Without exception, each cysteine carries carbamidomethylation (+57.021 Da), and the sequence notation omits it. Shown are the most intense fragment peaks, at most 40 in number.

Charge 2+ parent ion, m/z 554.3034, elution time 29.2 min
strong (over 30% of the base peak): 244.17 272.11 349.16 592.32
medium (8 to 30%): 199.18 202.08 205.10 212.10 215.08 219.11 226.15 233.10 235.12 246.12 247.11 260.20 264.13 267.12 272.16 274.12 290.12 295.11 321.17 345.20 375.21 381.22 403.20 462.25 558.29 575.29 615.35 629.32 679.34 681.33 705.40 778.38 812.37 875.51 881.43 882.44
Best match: MTGLIPNHPK, probability 99%
Modifications: none; Chemical formula: C49H82N14O13S; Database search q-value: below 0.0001; Protein: Mkiaa0324 protein-like protein (LMXM_36_5820, E9AU16); Protein positions: 345-354; Residues whose order the peaks leave open: M1-T2, P6-N7, P9-K10
Assignments:
- 592.32: y_5
- 244.17: y_2
- 349.16: internal PNH
- 272.11: b_3-H2O
- 233.10: b_2
- 290.12: b_3
- 705.40: y_6
- 272.16: internal TGL
- 381.22: y_3
- 205.10: a_2
- 375.21: a_4
- 875.51: y_8
- 575.29: y_5-NH3
- 215.08: b_2-H2O
- 226.15: y_2-H2O
- 235.12: internal HP
- 462.25: internal IPNH
- 212.10: internal PN
- 403.20: b_4

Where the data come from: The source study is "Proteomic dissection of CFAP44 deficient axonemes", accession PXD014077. The analysed material came from Leishmania mexicana MHOM/GT/2001/U1103. Sample conditions: strain: MHOM/GT/2001/U1103 Cas9 T7; material: flagellar skeletons (axonemes) of promastigotes; genotype: parental (Cas9 T7); extract: detergent- and salt-insoluble flagellar skeleton fraction. For digestion, trypsin was used. MS2 spectra: HCD, acquired on Q Exactive.